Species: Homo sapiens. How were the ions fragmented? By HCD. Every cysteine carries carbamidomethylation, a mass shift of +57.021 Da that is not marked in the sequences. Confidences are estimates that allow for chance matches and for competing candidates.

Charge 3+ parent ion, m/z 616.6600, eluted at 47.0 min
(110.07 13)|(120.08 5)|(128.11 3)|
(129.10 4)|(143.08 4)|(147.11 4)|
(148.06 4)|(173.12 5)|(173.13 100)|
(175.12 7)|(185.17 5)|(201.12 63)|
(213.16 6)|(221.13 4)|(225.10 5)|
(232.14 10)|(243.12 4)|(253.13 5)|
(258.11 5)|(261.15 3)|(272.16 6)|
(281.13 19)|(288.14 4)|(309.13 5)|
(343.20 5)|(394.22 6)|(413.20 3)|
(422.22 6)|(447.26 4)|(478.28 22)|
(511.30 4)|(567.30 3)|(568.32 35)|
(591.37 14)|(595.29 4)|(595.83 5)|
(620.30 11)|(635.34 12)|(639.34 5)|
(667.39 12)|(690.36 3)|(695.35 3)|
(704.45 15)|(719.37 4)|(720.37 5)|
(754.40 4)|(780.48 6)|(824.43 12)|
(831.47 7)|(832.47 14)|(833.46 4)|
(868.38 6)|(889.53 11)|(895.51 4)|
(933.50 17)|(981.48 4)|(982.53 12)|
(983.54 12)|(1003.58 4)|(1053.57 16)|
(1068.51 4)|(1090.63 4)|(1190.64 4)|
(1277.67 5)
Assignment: SLAADISHASDLVGGGHIK
Certainty: 0.99
Molecular formula: C79H130N24O27 | Theoretical neutral mass: 1846.9537 Da | From protein: Transcription factor E4F1 (E4F1, Q66K89) | Species: Homo sapiens | Measured neutral mass: 1846.958 Da | Order not shown by the fragments: S1-L2, D5-I6, G15-I18
Ions assigned:
| m/z | ion |
|---|---|
| 110.07 | immonium H |
| 129.10 | y1-H2O |
| 143.08 | internal AA |
| 147.11 | y1 |
| 173.13 | a2 |
| 185.17 | internal LV-CO |
| 201.12 | b2 |
| 213.16 | internal LV |
| 225.10 | internal SH |
| 258.11 | internal AAD |
| 272.16 | b3 |
| 309.13 | internal GGGH |
| 343.20 | b4 |
| 511.30 | y5 |
| 568.32 | y6 |
| 639.34 | y13++ |
| 667.39 | y7 |
| 780.48 | y8 |
| 824.43 | y17++ |
| 895.51 | y9 |
| 982.53 | y10 |
| 983.54 | y10 isotope |
| 1053.57 | y11 |
| 1068.51 | b11 |
| 1190.64 | y12 |
| 1277.67 | y13 |